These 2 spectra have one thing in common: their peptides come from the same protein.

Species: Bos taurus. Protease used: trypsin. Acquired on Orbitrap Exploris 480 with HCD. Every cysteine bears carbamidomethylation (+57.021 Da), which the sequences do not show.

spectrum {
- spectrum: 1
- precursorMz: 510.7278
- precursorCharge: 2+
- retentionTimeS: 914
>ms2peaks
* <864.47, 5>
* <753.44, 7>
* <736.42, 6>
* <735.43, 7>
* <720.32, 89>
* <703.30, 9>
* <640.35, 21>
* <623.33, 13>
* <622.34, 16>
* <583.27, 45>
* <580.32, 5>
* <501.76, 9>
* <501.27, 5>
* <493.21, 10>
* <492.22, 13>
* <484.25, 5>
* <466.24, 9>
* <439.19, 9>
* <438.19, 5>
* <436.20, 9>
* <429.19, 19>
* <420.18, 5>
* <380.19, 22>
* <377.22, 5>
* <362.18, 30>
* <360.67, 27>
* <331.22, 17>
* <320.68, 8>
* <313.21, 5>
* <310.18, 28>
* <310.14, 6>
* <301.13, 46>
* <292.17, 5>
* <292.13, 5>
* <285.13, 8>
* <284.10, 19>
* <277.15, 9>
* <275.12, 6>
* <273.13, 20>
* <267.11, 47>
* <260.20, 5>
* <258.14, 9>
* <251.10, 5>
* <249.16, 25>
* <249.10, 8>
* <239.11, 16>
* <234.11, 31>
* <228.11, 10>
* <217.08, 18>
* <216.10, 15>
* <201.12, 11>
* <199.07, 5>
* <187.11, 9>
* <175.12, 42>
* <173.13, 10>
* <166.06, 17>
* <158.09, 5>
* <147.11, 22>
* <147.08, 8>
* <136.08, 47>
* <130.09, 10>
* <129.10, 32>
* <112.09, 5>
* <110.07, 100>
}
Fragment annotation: immonium H 110.07, y_5 720.32, immonium Y 136.08, b_2 301.13, y_4 583.27, y_1 175.12, y_5(2+) 360.67, a_2 273.13, y_6(2+) 429.19, y_3 436.20, y_5-NH3 703.30, internal HF 285.13, internal HH 275.12, b_3 438.19, y_1-NH3 158.09, immonium R-NH3 112.09, b_3-H2O 420.18
Shortlist:
- YHHFCTR - very strong

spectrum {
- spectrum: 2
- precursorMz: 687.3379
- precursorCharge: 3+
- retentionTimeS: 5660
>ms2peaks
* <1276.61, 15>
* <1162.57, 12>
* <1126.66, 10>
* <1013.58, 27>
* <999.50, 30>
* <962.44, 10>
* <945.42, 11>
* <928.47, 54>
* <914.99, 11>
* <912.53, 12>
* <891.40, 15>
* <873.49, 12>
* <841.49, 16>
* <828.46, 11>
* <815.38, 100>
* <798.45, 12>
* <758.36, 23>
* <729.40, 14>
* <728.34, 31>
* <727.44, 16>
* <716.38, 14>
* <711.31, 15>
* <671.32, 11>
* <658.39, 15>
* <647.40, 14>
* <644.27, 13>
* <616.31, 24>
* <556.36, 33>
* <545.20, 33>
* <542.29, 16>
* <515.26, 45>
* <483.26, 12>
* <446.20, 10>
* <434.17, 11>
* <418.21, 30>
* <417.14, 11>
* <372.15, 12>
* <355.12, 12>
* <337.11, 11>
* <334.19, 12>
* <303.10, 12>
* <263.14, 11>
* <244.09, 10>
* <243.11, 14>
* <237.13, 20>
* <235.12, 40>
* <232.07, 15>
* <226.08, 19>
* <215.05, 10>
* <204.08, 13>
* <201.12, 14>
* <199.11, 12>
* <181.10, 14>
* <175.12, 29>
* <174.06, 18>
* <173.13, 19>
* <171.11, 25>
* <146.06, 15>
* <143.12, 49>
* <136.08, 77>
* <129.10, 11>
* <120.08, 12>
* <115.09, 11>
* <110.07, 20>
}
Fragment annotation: y_7 815.38, immonium Y 136.08, y_8 928.47, a_2 143.12, y_9 999.50, y_1 175.12, b_2 171.11, y_6 758.36, immonium H 110.07, y_4 542.29, y_11 1276.61, internal PTVNA 483.26, y_10 1162.57, y_5 671.32
Shortlist:
- AVPTVNAMNYALGSEMVHR - very strong

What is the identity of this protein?
RPE-retinal G protein-coupled receptor (RGR, P47803).

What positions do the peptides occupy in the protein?
YHHFCTR (114-120), AVPTVNAMNYALGSEMVHR (256-274).

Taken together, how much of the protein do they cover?
26 of the 291 residues, or 9%.